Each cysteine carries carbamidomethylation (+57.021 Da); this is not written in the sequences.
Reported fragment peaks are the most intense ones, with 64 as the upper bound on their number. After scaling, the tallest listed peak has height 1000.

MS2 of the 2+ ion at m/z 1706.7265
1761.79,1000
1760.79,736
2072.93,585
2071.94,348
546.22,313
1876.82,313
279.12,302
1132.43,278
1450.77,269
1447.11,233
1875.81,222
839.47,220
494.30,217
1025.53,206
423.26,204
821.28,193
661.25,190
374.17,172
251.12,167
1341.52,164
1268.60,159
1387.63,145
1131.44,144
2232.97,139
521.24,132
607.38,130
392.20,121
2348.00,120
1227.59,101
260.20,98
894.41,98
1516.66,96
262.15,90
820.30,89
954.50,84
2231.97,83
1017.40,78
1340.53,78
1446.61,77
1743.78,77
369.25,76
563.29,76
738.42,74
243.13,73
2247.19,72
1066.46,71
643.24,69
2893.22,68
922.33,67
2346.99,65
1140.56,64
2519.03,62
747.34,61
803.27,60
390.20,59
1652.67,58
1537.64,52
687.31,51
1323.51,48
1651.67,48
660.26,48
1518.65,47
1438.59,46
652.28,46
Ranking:
  MFIEPEFGDN(+0.98)CPVDPFECSDADTMLAYLK: 80%
Annotated peaks: 243.13 internal-IE | 251.12 a2 | 260.20 y2 | 279.12 b2 | 374.17 internal-PEF | 390.20 internal-FIE | 392.20 b3 | 423.26 y3 | 494.30 y4 | 521.24 b4 | 546.22 internal-PEFGD | 607.38 y5 | 661.25 internal-PEFGDN(+0.98) | 738.42 y6 | 747.34 b6 | 839.47 y7 | 894.41 b7 | 954.50 y8 | 1025.53 y9 | 1066.46 b9 | 1140.56 y10 | 1227.59 y11 | 1323.51 b11-18 | 1341.52 b11 | 1387.63 y12 | 1446.61 y25^2+ | 1447.11 y25^2+ M+1 | 1516.66 y13 | 1537.64 b13 | 1652.67 b14 | 1743.78 y15-17 | 1760.79 y15 | 1761.79 y15 M+1 | 1875.81 y16 | 1876.82 y16 M+1 | 2071.94 y18 | 2072.93 y18 M+1 | 2231.97 y19 | 2232.97 y19 M+1 | 2346.99 y20 | 2348.00 y20 M+1 | 2519.03 y22

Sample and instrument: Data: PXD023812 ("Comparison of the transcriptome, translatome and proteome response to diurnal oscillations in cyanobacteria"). This one is from Synechocystis sp. PCC 6803 substr. GT-I. Bead-beating lysis in 8 M urea/TEAB, DTT/CAA reduction-alkylation, Lys-C then trypsin digestion, C18 Sep-Pak cleanup; nanoLC on 50 cm C18 column, 90 min gradient, Q Exactive HF data-dependent Top 8 acquisition. Sample details: strain: PCC 6803 substrain GT-I; material: cells; medium: BG-11; setting: turbidostat photobioreactor, artificial day-night light regime, 7% CO2. The digestion used trypsin. Data were collected with HCD fragmentation on Q Exactive HF.